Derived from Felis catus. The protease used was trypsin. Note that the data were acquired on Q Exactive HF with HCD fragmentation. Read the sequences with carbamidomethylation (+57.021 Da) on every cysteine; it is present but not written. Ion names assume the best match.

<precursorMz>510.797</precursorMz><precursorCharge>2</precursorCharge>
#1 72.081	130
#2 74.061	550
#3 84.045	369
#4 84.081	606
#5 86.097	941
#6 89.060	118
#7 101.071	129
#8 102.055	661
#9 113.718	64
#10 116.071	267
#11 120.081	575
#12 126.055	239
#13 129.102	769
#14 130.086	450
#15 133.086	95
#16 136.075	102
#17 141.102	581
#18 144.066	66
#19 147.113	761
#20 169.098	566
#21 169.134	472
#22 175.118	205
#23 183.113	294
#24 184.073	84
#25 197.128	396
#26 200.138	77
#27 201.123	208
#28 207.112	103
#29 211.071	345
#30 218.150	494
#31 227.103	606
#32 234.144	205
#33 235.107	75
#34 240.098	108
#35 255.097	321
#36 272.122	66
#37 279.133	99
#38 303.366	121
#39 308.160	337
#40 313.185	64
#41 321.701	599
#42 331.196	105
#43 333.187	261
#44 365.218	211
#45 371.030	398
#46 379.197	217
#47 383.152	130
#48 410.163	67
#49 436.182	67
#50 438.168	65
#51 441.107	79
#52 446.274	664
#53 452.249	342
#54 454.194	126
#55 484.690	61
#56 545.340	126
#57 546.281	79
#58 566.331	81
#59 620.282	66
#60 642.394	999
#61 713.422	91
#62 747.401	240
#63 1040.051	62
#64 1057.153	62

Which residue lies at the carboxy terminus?
Residue: arginine (R).

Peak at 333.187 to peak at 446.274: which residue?
The match is leucine or isoleucine (L/I): gap 113.087, residue mass 113.084.

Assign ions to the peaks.
175.118 y1; 333.187 y3; 446.274 y4; 545.340 y5; 642.394 y6; 321.701 y6^2+; 713.422 y7; 308.160 b3; 379.197 b4; 313.185 y6-NH3^2+; 84.045 a1; 183.113 a2; 365.218 internal-VPAP; 72.081 V immonium; 86.097 L/I immonium; 101.071 Q immonium

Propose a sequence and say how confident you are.
(-17.03)-QVPAPVISAR
Chance of being right: 0.99
Next best: none

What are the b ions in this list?
b3 and b4.

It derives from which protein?
WDR72-like alpha-solenoid domain-containing protein (WDR7, A0ABI7YG61), residues 946 to 955.

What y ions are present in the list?
y1, y3, y4, y5, y6 and y7.